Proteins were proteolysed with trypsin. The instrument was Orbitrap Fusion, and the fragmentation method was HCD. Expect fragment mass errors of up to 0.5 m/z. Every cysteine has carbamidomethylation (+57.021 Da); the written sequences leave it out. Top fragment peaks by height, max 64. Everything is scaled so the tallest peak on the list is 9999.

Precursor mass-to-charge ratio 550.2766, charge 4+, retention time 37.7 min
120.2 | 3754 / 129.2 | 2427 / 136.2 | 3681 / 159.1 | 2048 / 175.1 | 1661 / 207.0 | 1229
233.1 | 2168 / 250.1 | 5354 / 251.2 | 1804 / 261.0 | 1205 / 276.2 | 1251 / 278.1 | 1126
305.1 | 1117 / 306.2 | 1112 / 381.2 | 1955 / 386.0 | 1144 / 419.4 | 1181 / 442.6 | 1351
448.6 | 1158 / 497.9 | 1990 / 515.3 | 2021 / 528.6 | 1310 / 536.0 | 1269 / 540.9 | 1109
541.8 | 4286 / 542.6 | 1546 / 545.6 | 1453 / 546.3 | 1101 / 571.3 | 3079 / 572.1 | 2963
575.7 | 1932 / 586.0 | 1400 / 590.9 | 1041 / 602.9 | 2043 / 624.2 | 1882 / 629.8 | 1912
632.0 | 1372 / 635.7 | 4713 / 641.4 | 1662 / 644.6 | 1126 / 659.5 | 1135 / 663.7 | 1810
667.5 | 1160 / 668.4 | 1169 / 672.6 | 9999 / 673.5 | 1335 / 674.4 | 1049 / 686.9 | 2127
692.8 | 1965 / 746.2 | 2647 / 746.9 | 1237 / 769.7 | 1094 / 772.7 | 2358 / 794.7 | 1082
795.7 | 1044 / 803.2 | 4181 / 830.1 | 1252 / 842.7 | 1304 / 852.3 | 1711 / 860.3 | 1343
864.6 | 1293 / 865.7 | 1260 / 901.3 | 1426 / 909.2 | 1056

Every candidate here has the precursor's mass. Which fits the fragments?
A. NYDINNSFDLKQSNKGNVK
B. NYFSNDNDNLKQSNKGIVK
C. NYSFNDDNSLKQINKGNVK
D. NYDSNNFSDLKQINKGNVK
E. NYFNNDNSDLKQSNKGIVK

NYDSNNFSDLKQINKGNVK, candidate D. b and y ions matched: 6 for A, 5 for B, 8 for C, 16 for D and 4 for E.

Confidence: 0.99
Fragment annotation:
mz,ion
659.5,y(6)
571.3,y(10)++
672.6,y(12)++
746.2,y(13)++
803.2,y(14)++
860.3,y(15)++
278.1,b(2)
586.0,b(10)++
250.1,a(2)
120.2,immonium F
136.2,immonium Y